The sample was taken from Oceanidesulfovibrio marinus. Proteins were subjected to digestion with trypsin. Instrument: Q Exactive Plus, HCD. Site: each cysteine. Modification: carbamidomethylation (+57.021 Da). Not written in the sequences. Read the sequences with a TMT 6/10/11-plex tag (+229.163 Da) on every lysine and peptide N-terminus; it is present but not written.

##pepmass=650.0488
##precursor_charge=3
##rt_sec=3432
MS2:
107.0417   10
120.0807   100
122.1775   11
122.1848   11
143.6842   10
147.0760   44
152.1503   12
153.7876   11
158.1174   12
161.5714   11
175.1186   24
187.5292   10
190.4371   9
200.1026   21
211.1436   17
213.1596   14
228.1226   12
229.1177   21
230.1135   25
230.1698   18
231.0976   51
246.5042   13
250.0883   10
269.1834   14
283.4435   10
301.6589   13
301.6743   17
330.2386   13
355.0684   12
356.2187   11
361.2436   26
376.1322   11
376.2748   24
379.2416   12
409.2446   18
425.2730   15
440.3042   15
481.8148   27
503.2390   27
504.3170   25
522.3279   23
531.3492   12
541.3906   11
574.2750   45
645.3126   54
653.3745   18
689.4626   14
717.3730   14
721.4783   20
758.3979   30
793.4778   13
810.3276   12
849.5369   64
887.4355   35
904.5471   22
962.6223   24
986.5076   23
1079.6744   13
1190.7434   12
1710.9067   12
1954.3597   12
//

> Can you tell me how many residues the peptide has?
It has 16 residues.

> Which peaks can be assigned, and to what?
175.1186	y1+
230.1698	tag ion
440.3042	b2+
503.2390	y4+
574.2750	y5+
645.3126	y6+
721.4783	b5+
758.3979	y7+
849.5369	b6+
887.4355	y8+
962.6223	b7+
986.5076	y9+

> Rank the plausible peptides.
PLPIAQIVEIAAACPR - 99%

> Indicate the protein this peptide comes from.
1-deoxy-D-xylulose-5-phosphate synthase (dxs, A0ABX6NLU3), residues 545 to 560.

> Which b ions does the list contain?
b2, b5, b6 and b7.

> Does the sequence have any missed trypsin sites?
There are none.